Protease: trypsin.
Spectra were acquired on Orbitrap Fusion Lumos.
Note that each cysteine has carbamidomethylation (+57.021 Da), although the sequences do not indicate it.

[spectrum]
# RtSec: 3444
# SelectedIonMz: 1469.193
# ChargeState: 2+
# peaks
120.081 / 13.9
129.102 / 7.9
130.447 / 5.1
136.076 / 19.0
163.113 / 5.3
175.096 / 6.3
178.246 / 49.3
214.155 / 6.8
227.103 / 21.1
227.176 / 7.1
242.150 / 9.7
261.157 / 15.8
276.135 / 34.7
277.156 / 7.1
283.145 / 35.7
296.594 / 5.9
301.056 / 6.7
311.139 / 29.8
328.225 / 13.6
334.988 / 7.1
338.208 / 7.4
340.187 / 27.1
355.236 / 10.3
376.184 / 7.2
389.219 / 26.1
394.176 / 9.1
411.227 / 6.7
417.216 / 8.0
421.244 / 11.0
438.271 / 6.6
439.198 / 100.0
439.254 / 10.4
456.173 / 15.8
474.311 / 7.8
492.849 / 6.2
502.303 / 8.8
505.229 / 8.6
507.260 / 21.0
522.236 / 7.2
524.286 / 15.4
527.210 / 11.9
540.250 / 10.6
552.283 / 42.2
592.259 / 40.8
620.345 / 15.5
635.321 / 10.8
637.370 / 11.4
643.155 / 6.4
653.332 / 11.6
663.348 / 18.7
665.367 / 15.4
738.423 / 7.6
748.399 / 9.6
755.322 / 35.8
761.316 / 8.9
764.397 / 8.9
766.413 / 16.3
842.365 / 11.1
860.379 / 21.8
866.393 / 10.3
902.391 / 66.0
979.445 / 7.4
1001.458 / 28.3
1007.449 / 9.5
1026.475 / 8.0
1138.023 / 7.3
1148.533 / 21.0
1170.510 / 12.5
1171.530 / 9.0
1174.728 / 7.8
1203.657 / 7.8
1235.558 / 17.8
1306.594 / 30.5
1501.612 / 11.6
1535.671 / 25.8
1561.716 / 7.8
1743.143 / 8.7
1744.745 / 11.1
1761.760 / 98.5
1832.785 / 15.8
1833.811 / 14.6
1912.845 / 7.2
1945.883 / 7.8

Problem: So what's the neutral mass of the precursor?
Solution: 2936.371 Da, from (m/z − 1.00728) × 2.

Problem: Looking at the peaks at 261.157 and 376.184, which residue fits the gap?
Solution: The difference is 115.027, which corresponds to aspartate (D), residue mass 115.027.

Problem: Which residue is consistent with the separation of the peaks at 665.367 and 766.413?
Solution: The residue matching the gap of 101.046 is threonine (T), residue mass 101.048.

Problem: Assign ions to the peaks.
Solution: {"120.081": "imm(F)", "129.102": "y1-18", "136.076": "imm(Y)", "214.155": "internal QL-28", "227.103": "internal PE", "227.176": "internal LL", "242.150": "internal QL", "261.157": "y2", "276.135": "internal FQ", "283.145": "a2", "311.139": "b2", "328.225": "internal LLT", "340.187": "internal PEL", "355.236": "internal QLL", "376.184": "y3", "389.219": "internal FQL", "411.227": "internal PELA", "439.198": "b3", "456.173": "internal PEGGD", "502.303": "internal FQLL", "505.229": "y4", "524.286": "a4", "527.210": "internal PEGGDA", "552.283": "b4", "592.259": "y5", "637.370": "a5", "665.367": "b5", "738.423": "a6", "748.399": "b6-18", "755.322": "y6", "766.413": "b6", "902.391": "y7", "1001.458": "y8", "1148.533": "y9", "1235.558": "y10", "1306.594": "y11", "1535.671": "y14", "1744.745": "y16-17", "1761.760": "y16", "1832.785": "y17", "1945.883": "y18"}

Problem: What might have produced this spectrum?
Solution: YFQLLTPELAPEGGDASFVFYSEDNK
Estimated confidence: 0.99

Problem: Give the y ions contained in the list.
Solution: y2, y3, y4, y5, y6, y7, y8, y9, y10, y11, y14, y16, y17 and y18.

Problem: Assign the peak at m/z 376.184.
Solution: m/z 376.184 is due to y3, that is, the last 3 residues (DNK), charge 1+.